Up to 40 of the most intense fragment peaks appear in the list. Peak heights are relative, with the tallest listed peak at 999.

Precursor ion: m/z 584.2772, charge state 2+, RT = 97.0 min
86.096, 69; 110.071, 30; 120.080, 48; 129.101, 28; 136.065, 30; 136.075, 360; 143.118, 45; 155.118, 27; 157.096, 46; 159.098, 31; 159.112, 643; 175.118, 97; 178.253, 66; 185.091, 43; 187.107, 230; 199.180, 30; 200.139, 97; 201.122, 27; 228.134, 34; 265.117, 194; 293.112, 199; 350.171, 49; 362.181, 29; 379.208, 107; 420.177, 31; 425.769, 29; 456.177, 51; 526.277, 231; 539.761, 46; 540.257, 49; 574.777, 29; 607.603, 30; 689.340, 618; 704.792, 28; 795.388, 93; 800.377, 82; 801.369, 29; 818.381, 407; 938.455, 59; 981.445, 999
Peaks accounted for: 175.118: y1 | 379.208: y3 | 526.277: y4 | 689.340: y5 | 818.381: y6 | 981.445: y7 | 187.107: b2 | 350.171: b3 | 362.181: y3-NH3 | 800.377: y6-H2O | 159.112: a2 | 265.117: int. YE-CO | 293.112: int. YE | 456.177: int. YEY | 120.080: Imm-F | 136.075: Imm-Y
Sequences that fit:
1) SVYEYFGFR (confidence 0.99)
Intensity explained: 81%
Observed mass: 1166.540 Da
Residues the ladder does not order: S1-V2, G7-F8

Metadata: The proteins underwent trypsin digestion. The technique used to fragment the peptides was HCD.